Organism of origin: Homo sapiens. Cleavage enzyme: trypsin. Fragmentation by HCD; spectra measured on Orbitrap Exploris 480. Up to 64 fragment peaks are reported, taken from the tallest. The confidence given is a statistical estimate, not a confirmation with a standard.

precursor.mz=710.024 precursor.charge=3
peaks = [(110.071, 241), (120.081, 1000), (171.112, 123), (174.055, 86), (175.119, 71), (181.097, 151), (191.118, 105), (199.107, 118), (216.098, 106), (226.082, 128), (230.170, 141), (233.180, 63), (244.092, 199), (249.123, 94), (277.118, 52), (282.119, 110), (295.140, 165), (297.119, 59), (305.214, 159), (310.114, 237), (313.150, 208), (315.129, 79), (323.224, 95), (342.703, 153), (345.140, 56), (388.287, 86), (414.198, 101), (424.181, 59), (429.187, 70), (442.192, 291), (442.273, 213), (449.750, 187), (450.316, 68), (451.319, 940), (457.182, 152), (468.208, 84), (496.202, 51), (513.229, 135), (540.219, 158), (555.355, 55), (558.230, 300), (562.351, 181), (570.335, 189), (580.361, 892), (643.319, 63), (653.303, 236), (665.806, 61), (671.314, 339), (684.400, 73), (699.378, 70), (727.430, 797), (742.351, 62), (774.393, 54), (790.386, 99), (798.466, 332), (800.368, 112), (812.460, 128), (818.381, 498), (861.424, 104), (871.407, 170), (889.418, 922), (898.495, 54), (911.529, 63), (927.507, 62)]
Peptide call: DGHFTLFAPTNEAFEK[+304.2071], near certain
Share of listed intensity explained: 82%; Bonds covered: 11 of 15; Protein: Periostin (POSTN, Q15063); Protein positions: 266-281
Marked peaks: immonium H (110.07) | immonium F (120.08) | internal PT-CO (171.11) | internal PT-H2O (181.10) | internal PT (199.11) | internal TN (216.10) | internal NE-H2O (226.08) | internal NE (244.09) | internal FT (249.12) | internal FE (277.12) | a3 (282.12) | internal PTN-H2O (295.14) | internal NEA-H2O (297.12) | whole tag (305.21) | b3 (310.11) | internal PTN (313.15) | internal NEA (315.13) | internal TNE (345.14) | a4 (429.19) | internal PTNE (442.19) | y1 (451.32) | b4 (457.18) | internal PTNEA (513.23) | b5-H2O (540.22) | b5 (558.23) | y2-H2O (562.35) | y2 (580.36) | a6 (643.32) | b6-H2O (653.30) | b12++ (665.81) | b6 (671.31) | y3 (727.43) | a7 (790.39) | y4 (798.47) | b7-H2O (800.37) | b7 (818.38) | a8 (861.42) | b8-H2O (871.41) | b8 (889.42) | y5 (927.51)